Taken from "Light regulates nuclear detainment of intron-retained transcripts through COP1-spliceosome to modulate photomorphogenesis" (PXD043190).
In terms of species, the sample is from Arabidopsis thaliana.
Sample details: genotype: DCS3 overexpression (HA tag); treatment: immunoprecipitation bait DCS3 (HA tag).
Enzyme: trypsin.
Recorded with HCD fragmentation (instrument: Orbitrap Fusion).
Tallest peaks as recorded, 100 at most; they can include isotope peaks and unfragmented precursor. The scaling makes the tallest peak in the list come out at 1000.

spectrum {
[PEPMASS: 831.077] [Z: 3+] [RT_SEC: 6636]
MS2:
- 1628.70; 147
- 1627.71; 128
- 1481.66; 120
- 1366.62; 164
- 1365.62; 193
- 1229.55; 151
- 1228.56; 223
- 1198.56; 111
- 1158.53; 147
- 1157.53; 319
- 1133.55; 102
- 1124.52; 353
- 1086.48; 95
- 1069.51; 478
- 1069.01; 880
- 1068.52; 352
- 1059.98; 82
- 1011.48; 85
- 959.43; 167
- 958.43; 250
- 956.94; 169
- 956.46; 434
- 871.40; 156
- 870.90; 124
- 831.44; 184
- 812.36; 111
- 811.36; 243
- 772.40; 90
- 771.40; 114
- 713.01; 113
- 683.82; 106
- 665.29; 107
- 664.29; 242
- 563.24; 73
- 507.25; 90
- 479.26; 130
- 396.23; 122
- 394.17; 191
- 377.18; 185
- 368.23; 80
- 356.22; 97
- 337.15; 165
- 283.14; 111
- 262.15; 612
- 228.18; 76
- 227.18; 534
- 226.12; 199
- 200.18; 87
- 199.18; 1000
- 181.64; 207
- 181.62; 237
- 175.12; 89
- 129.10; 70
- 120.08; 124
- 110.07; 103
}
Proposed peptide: IIEPQGLIFDHAAQFFTADDSR, secure, 99%
Molecular formula: C113H167N29O35
Calculated monoisotopic mass: 2490.2179 Da
Share of listed intensity explained: 73%
Backbone bonds with an ion: 15 of 21
Fragment ions: a2 (199.18) | y19^2+i (1069.01) | y2 (262.15) | b2 (227.18) | y19^2+2i (1069.51) | y20-NH3^2 (1124.52) | y19^2 (1068.52) | y10 (1157.53) | y8 (958.43) | y7 (811.36) | y6 (664.29) | y11 (1228.56) | int(PQ) (226.12) | y12 (1365.62) | y3 (377.18) | y12+i (1366.62) | y15^2+i (871.40) | y10+i (1158.53) | y14+i (1628.70) | y14 (1627.71) | immonium F (120.08) | y15^2 (870.90) | int(PQGL) (396.23) | y7+i (812.36) | int(PQG) (283.14) | y6+i (665.29) | immonium H (110.07) | b3 (356.22) | y9 (1086.48) | y1 (175.12) | a2+i (200.18) | y18-NH3^2 (1011.48) | y19-NH3^2 (1059.98) | b2+i (228.18) | y5 (563.24)